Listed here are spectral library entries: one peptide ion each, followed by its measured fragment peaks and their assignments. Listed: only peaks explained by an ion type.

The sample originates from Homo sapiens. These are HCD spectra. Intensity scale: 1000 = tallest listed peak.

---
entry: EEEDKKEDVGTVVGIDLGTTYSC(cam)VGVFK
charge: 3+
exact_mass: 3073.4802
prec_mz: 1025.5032
Mz: [229.118, 231.097, 240.134, 241.082, 245.078, 256.166, 258.144, 259.092, 286.140, 294.181, 357.214, 370.127, 385.209, 393.252, 450.271, 549.340, 621.780, 671.312, 680.314, 709.370, 796.401, 863.407, 870.392, 872.416, 888.401, 959.467, 985.406, 1003.417, 1060.512, 1084.477, 1102.496, 1141.505, 1159.516, 1161.562, 1200.572, 1218.582, 1260.566, 1331.663, 1341.625, 1359.629, 1428.672, 1446.692, 1458.686, 1515.707, 1559.780, 1598.776, 1616.798, 1715.864]
h: [79, 187, 166, 225, 61, 51, 94, 183, 190, 316, 97, 59, 175, 59, 367, 145, 63, 71, 73, 145, 298, 54, 59, 135, 61, 354, 72, 102, 393, 114, 170, 58, 59, 361, 126, 1000, 83, 296, 85, 139, 80, 457, 86, 69, 98, 55, 344, 102]
ion: ["ID internal", "a2", "KE-H2O internal", "b2-H2O", "ED internal", "VVG internal", "KE internal", "b2", "GID internal", "y2", "VGTV internal", "b3-H2O", "VGID internal", "y3", "y4", "y5", "b11-H2O++", "b12-H2O++", "b12++", "y6", "y7", "b16-H2O++", "b7-H2O", "b16++", "b7", "y8", "b8-H2O", "b8", "y9", "b9-H2O", "b9", "b10-H2O", "b10", "y10", "y11-H2O", "y11", "b11", "y12", "b25++", "b12", "y13-H2O", "y13", "b13", "b14", "y14", "y15-H2O", "y15", "y16"]
Confidence in the match: 99%